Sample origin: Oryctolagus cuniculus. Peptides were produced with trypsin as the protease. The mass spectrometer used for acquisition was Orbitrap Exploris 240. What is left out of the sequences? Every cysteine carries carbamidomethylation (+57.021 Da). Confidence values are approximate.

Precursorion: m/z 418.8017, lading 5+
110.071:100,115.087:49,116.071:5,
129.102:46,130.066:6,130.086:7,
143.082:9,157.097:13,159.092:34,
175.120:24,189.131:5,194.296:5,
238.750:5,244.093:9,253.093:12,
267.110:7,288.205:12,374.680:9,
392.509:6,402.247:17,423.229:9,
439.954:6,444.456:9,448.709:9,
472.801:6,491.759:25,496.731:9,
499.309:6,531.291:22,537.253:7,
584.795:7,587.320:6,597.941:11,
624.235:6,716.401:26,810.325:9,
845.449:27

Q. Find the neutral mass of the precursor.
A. From (m/z − 1.00728) × 5 we get 2088.972 Da.

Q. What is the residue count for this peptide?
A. A total of 18 residues.

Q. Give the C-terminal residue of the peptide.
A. Arginine, written R.

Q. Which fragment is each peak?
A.
175.12	y1 +R
288.21	y2 +I
402.25	y3 +N
531.29	y4 +E
716.40	y6 +GK
845.45	y7 +E
423.23	y7^2
491.76	y8^2 +H
584.80	y9^2 +W
597.94	y14^3
143.08	b2 +AA
115.09	a2
129.10	int GV-CO
157.10	int GV
244.09	int DQ
253.09	int HD
267.11	int HE
110.07	Imm-H
159.09	Imm-W

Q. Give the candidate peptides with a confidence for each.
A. AAGVHDQENWHEGKENIR
Chance of being right: 99%

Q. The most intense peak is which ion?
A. Ion: Imm-H. m/z: 110.071. Corresponds to the immonium ion of histidine.

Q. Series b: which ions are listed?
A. b2.

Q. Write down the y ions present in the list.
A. y1, y2, y3, y4, y6, y7, y8, y9 and y14.